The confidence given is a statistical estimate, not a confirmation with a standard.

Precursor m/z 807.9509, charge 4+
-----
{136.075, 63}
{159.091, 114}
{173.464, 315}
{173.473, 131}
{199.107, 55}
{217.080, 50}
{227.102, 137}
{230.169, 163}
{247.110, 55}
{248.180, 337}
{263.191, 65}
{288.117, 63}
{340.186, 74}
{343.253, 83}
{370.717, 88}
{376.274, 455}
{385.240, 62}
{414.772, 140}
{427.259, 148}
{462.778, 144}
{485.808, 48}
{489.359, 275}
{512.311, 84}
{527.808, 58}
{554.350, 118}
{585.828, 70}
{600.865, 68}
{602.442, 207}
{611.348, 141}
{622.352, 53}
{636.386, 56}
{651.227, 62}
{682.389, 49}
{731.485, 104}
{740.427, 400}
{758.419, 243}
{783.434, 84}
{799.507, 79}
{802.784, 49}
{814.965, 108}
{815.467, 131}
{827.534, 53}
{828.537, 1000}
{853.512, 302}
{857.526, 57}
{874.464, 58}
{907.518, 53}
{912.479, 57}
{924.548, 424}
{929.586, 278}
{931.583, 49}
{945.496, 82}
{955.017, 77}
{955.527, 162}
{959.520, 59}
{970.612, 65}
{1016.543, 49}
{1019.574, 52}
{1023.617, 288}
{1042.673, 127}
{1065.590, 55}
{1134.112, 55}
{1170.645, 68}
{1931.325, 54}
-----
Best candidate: [TMT6plex]-LPNWLAVM[Oxidation]SESAEITDALLTPELIK[TMT6plex] (99%)
PTMs: a TMT 6/10/11-plex tag on the N-terminus, oxidation on M8 and a TMT 6/10/11-plex tag on K25
Elemental formula: C141[13C]8H244N30[15N]2O44S
Error: -0.7 ppm
Matched intensity: 58%
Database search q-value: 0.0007
Protein: Uncharacterized protein (CTHT_0024800, G0S5M5)
Residues: 276-300
Precursor neutral mass: 3227.774 Da
Residues the ladder does not order: P2-N3, S9-L18
Fragment matches:
376.274	y1
489.359	y2
602.442	y3
731.485	y4
828.537	y5
414.772	y5²⁺
929.586	y6
1042.673	y7
343.253	b1
554.350	b3
740.427	b4
853.512	b5
924.548	b6
1023.617	b7
1170.645	b8
907.518	b6-NH3
199.107	int(TP)
217.080	int(SE)
227.102	int(PE)
247.110	int(VM[Oxidation])
288.117	int(ESA)
340.186	int(PEL)
159.091	immonium W
230.169	intact tag

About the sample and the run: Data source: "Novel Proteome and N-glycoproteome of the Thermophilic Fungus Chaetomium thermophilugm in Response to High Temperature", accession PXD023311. Sample from Thermochaetoides thermophila. Recorded for this sample: strain: CGMCC 3.17990; material: mycelium; medium: CCM medium; time: 3 days growth; temperature: 30, 50 and 55 °C mixed in one TMT set; fraction: 8. The proteins underwent trypsin digestion. The peptide ions were fragmented by HCD; the mass spectrometer was Q Exactive Plus.